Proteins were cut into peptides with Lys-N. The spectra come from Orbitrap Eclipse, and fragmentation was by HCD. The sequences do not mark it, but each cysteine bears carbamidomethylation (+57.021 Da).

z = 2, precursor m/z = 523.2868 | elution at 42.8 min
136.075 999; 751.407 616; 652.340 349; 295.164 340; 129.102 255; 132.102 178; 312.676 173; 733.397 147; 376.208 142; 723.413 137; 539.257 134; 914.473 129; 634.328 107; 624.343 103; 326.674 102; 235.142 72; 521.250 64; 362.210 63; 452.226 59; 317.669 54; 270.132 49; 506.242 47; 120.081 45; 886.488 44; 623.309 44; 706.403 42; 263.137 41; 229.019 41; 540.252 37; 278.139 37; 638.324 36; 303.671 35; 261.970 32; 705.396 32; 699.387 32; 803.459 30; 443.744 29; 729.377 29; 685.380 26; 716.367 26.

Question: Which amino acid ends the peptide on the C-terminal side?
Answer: Residue: leucine or isoleucine (L/I).

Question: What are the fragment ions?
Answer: imm. Y (136.075); b(7)+ (751.407); b(6)+ (652.340); y(2)+ (295.164); y(1)+ (132.102); b(7)-H2O+ (733.397); b(7)++ (376.208); a(7)+ (723.413); b(5)+ (539.257); b(8)+ (914.473); b(6)-H2O+ (634.328); a(6)+ (624.343); b(6)++ (326.674); internal-VY-CO (235.142); b(5)-H2O+ (521.250); b(4)+ (452.226); b(6)-H2O++ (317.669); b(5)++ (270.132); internal-VY (263.137)

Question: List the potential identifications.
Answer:
1) KGEHSIVYL, probability 99%

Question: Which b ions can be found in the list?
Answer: b4, b5, b6, b7 and b8.

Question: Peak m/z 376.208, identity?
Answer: The signal at m/z 376.208 corresponds to b(7)++, namely the first 7 residues (KGEHSIV), charge 2+.

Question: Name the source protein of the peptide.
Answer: Peptidyl-prolyl cis-trans isomerase FKBP4 (FKBP4, Q02790), residues 213 to 221.